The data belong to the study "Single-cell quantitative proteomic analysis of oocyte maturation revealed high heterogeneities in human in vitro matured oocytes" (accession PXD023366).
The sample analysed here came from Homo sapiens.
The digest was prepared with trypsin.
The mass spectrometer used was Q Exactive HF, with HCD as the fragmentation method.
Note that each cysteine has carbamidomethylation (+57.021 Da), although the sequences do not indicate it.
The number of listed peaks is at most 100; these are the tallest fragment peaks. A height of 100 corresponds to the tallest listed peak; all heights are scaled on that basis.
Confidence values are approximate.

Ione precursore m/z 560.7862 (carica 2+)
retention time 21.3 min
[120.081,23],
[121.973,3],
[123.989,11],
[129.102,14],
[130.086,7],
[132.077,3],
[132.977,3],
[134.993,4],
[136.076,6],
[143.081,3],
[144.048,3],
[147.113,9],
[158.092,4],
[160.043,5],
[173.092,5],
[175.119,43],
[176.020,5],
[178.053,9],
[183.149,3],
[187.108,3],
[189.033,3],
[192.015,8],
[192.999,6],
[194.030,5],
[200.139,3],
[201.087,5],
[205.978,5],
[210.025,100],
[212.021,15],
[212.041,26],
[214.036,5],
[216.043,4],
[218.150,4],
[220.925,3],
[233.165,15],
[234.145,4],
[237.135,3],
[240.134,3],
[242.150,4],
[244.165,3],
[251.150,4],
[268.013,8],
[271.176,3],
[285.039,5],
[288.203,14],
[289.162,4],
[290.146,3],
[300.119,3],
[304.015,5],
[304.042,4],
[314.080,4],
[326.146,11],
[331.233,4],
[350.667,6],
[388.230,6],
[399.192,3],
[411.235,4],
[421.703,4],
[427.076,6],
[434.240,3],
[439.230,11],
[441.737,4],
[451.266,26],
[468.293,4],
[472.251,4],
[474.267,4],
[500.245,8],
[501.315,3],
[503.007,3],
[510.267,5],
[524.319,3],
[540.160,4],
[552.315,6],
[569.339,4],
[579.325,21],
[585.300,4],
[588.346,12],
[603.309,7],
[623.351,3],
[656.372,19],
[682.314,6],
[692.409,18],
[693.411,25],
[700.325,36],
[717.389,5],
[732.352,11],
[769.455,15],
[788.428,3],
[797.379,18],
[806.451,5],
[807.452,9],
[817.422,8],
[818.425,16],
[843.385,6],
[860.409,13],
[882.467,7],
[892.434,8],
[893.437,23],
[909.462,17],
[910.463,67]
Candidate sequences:
1) FLQEEAIDR - 0.99
Modified residues: none
Molecular formula: C49H77N13O17
Calculated mass: 1119.5560 Da
Error: +1.6 ppm
Share of listed intensity explained: 19%
Bonds covered: 6 of 8
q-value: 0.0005
Source protein: Sorting nexin-12 (SNX12, Q9UMY4)
Protein positions: 145-153
Cleavage: one end was not made by the enzyme
Order not shown by the fragments: F1-L2, A6-I7
Labelled peaks: y1 (175.12); y2 (290.15); y4 (474.27); y5 (603.31); y6 (732.35); y7 (860.41); y1-NH3 (158.09); y5-H2O (585.30); y7-NH3 (843.39); y7-H2O^2+ (421.70); b4-H2O (500.25); b6-H2O (700.33); a2 (233.17); imm F (120.08)